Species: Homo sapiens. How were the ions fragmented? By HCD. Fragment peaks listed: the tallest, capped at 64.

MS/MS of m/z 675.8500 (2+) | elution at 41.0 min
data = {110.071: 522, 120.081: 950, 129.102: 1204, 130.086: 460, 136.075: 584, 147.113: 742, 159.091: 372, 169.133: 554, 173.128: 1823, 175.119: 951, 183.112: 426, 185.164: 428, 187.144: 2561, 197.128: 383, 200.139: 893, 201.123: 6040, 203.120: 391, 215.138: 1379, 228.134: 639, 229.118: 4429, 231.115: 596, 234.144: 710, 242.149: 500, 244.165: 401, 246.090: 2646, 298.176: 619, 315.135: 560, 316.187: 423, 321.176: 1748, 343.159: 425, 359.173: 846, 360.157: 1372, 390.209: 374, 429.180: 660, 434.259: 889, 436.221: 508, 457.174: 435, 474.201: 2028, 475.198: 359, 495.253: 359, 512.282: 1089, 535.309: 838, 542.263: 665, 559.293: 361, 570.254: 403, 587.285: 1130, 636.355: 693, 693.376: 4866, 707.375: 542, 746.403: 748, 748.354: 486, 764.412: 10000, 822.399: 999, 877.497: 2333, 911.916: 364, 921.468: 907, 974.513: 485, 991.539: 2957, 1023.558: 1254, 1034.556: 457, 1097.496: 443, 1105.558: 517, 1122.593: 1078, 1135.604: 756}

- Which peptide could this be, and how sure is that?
  - DLMNIAGTTLSSK 99%

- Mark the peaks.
  129.102 = y(1)-H2O; 130.086 = y(1)-NH3; 147.113 = y(1); 187.144 = int. TL-CO; 197.128 = int. TL-H2O; 200.139 = int. NI-CO; 201.123 = a(2); 215.138 = int. TL; 228.134 = int. NI; 229.118 = b(2); 234.144 = y(2); 242.149 = int. IAG; 246.090 = int. MN; 298.176 = int. TTL-H2O; 316.187 = int. TTL; 321.176 = y(3); 359.173 = int. LMN; 360.157 = b(3); 434.259 = y(4); 457.174 = b(4)-NH3; 474.201 = b(4); 535.309 = y(5); 559.293 = a(5); 570.254 = b(5)-NH3; 587.285 = b(5); 636.355 = y(6); 693.376 = y(7); 746.403 = y(8)-H2O; 764.412 = y(8); 877.497 = y(9); 974.513 = y(10)-NH3; 991.539 = y(10); 1105.558 = y(11)-NH3

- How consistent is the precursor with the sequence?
  The m/z calculates to 675.8503, so the error is -0.5 ppm.

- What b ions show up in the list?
  b2, b3, b4 and b5.

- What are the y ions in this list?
  y1, y2, y3, y4, y5, y6, y7, y8, y9 and y10.

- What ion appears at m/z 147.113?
  m/z 147.113 corresponds to y(1), i.e. the last residue (K), charge 1+.